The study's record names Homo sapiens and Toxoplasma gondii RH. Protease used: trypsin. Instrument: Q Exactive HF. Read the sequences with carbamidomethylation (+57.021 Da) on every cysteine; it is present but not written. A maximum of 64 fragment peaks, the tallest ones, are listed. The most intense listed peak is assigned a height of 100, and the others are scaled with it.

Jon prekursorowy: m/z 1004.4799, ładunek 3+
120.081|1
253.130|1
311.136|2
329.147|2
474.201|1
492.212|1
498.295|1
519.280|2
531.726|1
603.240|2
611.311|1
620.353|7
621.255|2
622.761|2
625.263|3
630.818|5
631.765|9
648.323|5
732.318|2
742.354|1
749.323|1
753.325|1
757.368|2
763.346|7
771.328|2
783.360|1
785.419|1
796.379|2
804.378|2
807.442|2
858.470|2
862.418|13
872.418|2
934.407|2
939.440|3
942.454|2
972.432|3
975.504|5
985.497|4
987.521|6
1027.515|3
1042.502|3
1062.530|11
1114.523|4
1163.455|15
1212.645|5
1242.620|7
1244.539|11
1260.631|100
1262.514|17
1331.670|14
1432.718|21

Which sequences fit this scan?
EAQYEQQDGNVFAVTAPTSIVDEESGVK
Estimated confidence: high
Also possible: n/a

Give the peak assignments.
m/z 120.081: Imm-F
m/z 311.136: b3-H2O
m/z 329.147: b3
m/z 474.201: b4-H2O
m/z 492.212: b4
m/z 498.295: int(PTSIV)
m/z 519.280: y5
m/z 603.240: b5-H2O
m/z 621.255: b5
m/z 630.818: y12++
m/z 648.323: y6
m/z 749.323: b6
m/z 763.346: y7
m/z 862.418: y8
m/z 975.504: y9
m/z 1062.530: y10
m/z 1163.455: b10
m/z 1242.620: y12-H2O
m/z 1244.539: b11-H2O
m/z 1260.631: y12
m/z 1262.514: b11
m/z 1331.670: y13
m/z 1432.718: y14